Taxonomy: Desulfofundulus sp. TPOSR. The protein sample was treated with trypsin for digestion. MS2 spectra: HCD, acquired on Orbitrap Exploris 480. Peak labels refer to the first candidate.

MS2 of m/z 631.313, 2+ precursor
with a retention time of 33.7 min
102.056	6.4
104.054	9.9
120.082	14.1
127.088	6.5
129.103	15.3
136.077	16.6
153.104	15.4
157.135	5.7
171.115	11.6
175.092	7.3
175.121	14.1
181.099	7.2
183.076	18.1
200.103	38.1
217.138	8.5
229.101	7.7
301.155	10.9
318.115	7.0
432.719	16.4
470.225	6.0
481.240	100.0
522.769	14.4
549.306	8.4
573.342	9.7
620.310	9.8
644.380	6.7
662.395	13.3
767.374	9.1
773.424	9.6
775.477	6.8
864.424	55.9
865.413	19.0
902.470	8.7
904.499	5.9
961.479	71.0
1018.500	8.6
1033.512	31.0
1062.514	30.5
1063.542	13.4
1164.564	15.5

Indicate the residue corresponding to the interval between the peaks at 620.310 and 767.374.
The spacing of 147.064 matches phenylalanine (F), whose residue mass is 147.068.

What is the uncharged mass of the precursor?
In daltons, 1260.611, from (m/z − 1.00728) × 2.

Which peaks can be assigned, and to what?
y1 +R = 175.121; y5 = 620.310; y6 +F = 767.374; y7 +P = 864.424; y7^2 = 432.719; y8 +P = 961.479; y8^2 = 481.240; y9 +T = 1062.514; b2 +AQ = 200.103; b3 +T = 301.155; y9-H2O^2 = 522.769; b2-NH3 = 183.076; imm(M) = 104.054; imm(F) = 120.082

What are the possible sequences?
AQTPPFMAGWR
Confidence: confident, 99%